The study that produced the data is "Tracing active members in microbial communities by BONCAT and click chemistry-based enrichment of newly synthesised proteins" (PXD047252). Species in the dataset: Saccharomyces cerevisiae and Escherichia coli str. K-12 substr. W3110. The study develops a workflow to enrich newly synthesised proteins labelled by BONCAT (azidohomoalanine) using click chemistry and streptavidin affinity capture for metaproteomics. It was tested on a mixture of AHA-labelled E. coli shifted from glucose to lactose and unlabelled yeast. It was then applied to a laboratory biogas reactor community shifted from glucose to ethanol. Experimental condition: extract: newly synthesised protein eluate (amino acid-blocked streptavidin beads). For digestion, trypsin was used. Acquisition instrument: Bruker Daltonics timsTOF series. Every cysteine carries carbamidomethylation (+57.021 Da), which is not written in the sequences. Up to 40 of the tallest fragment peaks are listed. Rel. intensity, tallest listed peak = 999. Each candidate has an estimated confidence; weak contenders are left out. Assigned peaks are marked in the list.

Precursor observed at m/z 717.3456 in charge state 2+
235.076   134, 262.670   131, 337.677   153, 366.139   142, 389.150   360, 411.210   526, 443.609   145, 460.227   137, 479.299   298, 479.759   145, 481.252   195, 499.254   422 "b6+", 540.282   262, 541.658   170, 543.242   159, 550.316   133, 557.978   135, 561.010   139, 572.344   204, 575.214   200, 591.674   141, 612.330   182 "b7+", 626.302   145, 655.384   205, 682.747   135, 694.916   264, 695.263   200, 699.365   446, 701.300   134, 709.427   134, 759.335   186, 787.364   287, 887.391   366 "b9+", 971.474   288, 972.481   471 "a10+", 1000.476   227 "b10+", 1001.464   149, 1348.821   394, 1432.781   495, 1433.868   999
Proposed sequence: AGLADAICDLVSTGA
Match confidence: 0.75
Not ruled out: none found
Observed mass: 1432.677 Da